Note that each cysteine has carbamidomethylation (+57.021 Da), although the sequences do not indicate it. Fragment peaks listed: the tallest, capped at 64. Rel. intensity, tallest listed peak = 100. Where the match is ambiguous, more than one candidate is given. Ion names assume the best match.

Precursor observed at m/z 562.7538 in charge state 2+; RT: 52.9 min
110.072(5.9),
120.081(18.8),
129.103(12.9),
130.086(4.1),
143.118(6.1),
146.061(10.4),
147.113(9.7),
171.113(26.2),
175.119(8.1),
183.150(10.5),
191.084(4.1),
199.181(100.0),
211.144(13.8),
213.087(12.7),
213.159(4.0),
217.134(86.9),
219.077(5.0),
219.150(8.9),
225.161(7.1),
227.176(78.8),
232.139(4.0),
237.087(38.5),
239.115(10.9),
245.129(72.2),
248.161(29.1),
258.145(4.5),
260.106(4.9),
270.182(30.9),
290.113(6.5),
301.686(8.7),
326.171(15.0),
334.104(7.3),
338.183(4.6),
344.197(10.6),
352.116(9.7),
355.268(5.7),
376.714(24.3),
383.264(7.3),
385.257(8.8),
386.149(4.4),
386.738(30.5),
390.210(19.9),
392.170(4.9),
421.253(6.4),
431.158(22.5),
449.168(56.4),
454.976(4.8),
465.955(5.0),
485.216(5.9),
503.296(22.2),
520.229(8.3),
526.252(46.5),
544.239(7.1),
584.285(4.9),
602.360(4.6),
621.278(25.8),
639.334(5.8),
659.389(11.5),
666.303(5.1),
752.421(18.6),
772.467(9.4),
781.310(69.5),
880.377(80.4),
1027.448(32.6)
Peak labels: 120.081 -> F immonium; 175.119 -> y1; 217.134 -> a2; 232.139 -> y2; 245.129 -> b2; 344.197 -> b3; 392.170 -> y3; 520.229 -> y4; 621.278 -> y5; 781.310 -> y6; 880.377 -> y7; 1027.448 -> y8
Hits: {"PFVCTQCGR": "high"}
Mods: only the fixed ones | Molecular formula: C46H73N15O14S2 | Calculated monoisotopic mass: 1123.4903 Da | Error: +2.5 ppm | Residues the ladder does not order: none

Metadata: Sampled organism(s): Homo sapiens. The sample: strain: HEK293T; material: cells; method: Q Exactive, data-dependent MS/MS. Proteolytic enzyme: trypsin. Fragmentation was carried out by HCD.